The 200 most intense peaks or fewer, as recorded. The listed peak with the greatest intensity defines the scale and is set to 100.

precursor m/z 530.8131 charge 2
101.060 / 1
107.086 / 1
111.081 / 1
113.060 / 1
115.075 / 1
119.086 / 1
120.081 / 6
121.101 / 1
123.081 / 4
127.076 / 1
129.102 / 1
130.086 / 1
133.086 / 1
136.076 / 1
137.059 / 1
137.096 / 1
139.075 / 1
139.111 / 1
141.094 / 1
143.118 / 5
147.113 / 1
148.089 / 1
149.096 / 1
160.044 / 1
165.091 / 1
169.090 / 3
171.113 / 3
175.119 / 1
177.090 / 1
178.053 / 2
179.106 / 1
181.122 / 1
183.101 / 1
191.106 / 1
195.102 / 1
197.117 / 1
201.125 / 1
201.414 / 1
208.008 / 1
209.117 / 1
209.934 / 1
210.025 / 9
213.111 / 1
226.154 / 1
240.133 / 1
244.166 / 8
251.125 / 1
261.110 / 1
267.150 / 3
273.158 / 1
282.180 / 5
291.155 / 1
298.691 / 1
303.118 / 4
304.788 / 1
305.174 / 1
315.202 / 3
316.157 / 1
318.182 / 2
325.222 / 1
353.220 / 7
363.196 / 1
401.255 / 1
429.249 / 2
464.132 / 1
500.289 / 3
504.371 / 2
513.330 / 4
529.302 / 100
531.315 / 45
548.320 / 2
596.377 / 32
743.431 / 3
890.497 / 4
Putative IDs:
1. AVFFPALAPK - 99%
PTMs: none | Chemical formula: C54H81N11O11 | Calculated monoisotopic mass: 1059.6117 Da | Error: -0.1 ppm | Backbone bonds with an ion: 6 of 9 | Organism: Chlamydomonas reinhardtii | Precursor neutral mass: 1059.612 Da
Explained peaks:
ion	m/z
imm. F	120.08
y1-H2O	129.10
y1-NH3	130.09
a2	143.12
y1	147.11
b2	171.11
y2-H2O	226.15
y2	244.17
internal PAL	282.18
y6++	298.69
y3	315.20
b3	318.18
internal PALA	353.22
internal FPAL	429.25
y6	596.38

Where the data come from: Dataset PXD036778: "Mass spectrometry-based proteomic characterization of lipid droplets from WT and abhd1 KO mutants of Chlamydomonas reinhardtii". The sample was sourced from Chlamydomonas reinhardtii. Experimental condition: material: isolated lipid droplets; treatment: nitrogen starvation; genotype: abhd1-2 knockout. Digestion: trypsin. Mass spectrometer: Q Exactive HF.